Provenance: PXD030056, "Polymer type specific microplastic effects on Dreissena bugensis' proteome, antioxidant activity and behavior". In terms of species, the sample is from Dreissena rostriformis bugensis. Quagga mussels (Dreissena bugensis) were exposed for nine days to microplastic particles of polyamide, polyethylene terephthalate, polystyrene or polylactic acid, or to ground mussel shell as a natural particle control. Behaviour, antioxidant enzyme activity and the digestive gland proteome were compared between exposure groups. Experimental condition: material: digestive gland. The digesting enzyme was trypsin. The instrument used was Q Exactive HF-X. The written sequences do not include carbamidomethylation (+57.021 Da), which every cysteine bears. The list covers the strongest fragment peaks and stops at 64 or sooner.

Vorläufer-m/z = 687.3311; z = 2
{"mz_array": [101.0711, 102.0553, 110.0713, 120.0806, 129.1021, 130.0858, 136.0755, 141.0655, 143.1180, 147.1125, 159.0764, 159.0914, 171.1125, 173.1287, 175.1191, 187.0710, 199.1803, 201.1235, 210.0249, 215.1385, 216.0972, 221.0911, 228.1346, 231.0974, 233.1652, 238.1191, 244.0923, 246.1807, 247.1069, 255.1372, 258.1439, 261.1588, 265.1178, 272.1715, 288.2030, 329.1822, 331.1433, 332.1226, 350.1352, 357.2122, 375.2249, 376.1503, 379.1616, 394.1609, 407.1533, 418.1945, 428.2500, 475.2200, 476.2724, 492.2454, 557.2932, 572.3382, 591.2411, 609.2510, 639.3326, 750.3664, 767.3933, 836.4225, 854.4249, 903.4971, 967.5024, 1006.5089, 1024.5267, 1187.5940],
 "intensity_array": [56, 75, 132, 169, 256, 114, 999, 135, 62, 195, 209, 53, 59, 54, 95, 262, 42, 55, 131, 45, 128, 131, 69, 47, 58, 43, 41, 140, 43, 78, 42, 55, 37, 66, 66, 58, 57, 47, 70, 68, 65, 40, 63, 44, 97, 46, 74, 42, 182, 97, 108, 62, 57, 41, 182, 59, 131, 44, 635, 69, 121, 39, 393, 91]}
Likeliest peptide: GEYGLSQYTEVK (99%)
Chemical formula: C61H92N14O22; Calculated monoisotopic mass: 1372.6511 Da; Precursor error: -2.5 ppm; Intensity explained: 75%; Backbone bonds with an ion: 10 of 11; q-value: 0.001; Precursor neutral mass: 1372.648 Da
Ion assignments: imm Q = 101.0711 | imm E = 102.0553 | y1-H2O = 129.1021 | y1-NH3 = 130.0858 | imm Y = 136.0755 | int. GL-CO = 143.1180 | y1 = 147.1125 | a2 = 159.0764 | int. GL = 171.1125 | int. LS-CO = 173.1287 | b2 = 187.0710 | int. LS = 201.1235 | int. SQ = 216.0972 | int. YG = 221.0911 | int. TE = 231.0974 | y2 = 246.1807 | int. YT-H2O = 247.1069 | int. GLS = 258.1439 | int. YT = 265.1178 | int. LSQ = 329.1822 | b3-H2O = 332.1226 | b3 = 350.1352 | y3-H2O = 357.2122 | y3 = 375.2249 | int. YTE-H2O = 376.1503 | a4 = 379.1616 | int. YTE = 394.1609 | b4 = 407.1533 | y4 = 476.2724 | int. LSQY = 492.2454 | y5 = 639.3326 | y6-NH3 = 750.3664 | y6 = 767.3933 | y7-H2O = 836.4225 | y7 = 854.4249 | y8 = 967.5024 | y9-H2O = 1006.5089 | y9 = 1024.5267 | y10 = 1187.5940